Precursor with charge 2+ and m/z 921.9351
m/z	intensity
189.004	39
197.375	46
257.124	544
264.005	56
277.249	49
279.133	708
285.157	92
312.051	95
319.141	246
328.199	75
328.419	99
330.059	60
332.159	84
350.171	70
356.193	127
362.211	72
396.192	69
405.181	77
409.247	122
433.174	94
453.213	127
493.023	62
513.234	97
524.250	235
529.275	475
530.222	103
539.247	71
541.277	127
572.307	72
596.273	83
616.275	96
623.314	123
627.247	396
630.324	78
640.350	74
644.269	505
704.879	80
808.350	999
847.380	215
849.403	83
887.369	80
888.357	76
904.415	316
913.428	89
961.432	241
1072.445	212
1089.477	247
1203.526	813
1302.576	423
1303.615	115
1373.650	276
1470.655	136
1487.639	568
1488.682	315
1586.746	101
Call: GAQVNAVNQNGC[Carbamidomethyl]TPLHY, probability 0.99
Modifications: carbamidomethylation on C12 | Monoisotopic mass: 1841.8479 Da | Precursor error: +4.2 ppm | Intensity explained: 47% | Cleavages seen: 11 of 16 | Protein: 26S proteasome non-ATPase regulatory subunit 10 (PSMD10, O75832) | Order taken from the database: G1-Q3, G11-C12, P14-L15, H16-Y17
Matched peaks: 257.124 b3+, 285.157 internal VNA, 319.141 y2+, 328.199 a4+, 356.193 b4+, 453.213 b5-NH3+, 524.250 b6-NH3+, 529.275 y4+, 541.277 b6+, 623.314 b7-NH3+, 630.324 y5+, 640.350 b7+, 847.380 y7+, 849.403 y15-NH3++, 913.428 parent-NH3++, 961.432 y8+, 1072.445 y9-NH3+, 1089.477 y9+, 1203.526 y10+, 1302.576 y11+, 1373.650 y12+, 1470.655 y13-NH3+, 1586.746 y14+

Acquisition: Sample source (organism): Homo sapiens. Experimental condition: material: cell lysate tryptic digest; method: 1D RP UHPLC-MS/MS, 600 min gradient. Fragmentation by HCD.